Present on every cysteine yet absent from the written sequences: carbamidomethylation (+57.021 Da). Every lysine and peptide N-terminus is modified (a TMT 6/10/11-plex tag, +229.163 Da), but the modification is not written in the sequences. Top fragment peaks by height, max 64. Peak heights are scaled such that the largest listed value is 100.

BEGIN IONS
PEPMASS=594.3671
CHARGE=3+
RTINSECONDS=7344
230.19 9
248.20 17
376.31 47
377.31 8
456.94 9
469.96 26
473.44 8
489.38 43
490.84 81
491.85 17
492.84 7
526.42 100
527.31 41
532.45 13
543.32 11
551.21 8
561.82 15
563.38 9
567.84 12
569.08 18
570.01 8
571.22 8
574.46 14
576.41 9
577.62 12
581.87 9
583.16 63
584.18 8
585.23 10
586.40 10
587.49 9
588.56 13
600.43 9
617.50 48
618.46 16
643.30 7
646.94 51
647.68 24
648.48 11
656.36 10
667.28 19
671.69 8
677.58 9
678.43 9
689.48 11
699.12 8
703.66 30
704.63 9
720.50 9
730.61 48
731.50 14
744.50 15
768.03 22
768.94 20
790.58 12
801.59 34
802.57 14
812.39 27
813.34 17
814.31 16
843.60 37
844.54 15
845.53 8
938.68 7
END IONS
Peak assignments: 376.31 [y1]; 489.38 [y2]; 617.50 [y3]; 730.61 [y4]; 801.59 [y5]; 938.68 [y6]; 469.96 [y6 2+]; 585.23 [y8 2+]; 744.50 [b5]; 843.60 [b6]; 490.84 [b7 2+]; 526.42 [b8 2+]; 583.16 [b9 2+]; 646.94 [b10 2+]; 703.66 [b11 2+]; 600.43 [y3-NH3]; 588.56 [precursor-H2O 3+]; 377.31 [y1 M+1]; 618.46 [y3 M+1]; 731.50 [y4 M+1]; 802.57 [y5 M+1]; 844.54 [b6 M+1]
Proposed peptides:
1. VLGNMVHAIQIK [99%]
Modifications: only the fixed ones; Formula: C75[13C]8H143N19[15N]2O19S; Monoisotopic mass: 1780.0799 Da; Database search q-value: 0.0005; Protein: Neurofibromin (NF1, P21359); Position in protein: 1001-1012; Precursor neutral mass: 1780.079 Da; Order not shown by the fragments: V1-N4

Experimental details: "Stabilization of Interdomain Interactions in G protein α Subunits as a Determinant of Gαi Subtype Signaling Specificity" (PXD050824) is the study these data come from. The sample is from Homo sapiens. Enzymatic digestion was performed using trypsin. MS/MS on Orbitrap Fusion, fragmentation by CID. Fragment m/z values are accurate only to about 0.5.